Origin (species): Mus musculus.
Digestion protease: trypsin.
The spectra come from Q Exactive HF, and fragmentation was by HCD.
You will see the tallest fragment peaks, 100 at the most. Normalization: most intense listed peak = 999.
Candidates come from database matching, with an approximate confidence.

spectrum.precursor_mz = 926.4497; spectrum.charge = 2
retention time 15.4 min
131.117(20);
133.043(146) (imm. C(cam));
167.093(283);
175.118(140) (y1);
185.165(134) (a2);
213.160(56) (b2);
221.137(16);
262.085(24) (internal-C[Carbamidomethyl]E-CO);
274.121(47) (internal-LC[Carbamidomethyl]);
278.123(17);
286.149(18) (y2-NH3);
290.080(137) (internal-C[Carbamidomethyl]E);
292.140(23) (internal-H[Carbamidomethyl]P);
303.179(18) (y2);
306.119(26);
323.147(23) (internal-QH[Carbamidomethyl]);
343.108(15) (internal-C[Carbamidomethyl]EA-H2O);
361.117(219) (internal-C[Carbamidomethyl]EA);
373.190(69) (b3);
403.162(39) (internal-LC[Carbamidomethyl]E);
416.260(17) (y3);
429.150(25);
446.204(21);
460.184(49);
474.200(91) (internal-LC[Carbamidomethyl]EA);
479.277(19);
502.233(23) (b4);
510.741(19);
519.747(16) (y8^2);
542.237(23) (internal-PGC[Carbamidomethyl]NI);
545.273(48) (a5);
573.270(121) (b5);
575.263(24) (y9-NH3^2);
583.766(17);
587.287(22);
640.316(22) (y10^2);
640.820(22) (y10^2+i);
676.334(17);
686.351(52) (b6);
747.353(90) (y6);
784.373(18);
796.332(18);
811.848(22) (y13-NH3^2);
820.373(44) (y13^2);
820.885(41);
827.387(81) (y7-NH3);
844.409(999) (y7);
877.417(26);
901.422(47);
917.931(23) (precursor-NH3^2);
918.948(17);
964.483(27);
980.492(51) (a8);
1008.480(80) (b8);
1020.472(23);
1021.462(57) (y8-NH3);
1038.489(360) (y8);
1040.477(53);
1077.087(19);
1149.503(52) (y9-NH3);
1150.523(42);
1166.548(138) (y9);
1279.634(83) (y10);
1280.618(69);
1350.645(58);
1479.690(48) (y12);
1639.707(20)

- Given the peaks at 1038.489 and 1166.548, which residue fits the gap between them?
  The separation is 128.059, consistent with glutamine (Q) at residue mass 128.059.

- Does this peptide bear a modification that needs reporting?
  Yes, report carbamidomethylation on C3, carbamidomethylation on H8 and carbamidomethylation on C11.

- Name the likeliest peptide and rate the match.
  1) VLC[Carbamidomethyl]EALQH[Carbamidomethyl]PGC[Carbamidomethyl]NIQR (prob. 90%)

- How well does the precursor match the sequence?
  Since the calculated m/z is 926.4513, the error works out to -1.7 ppm.

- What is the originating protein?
  NACHT, LRR and PYD domains-containing protein 3 (Nlrp3, Q8R4B8), residues 757 to 771.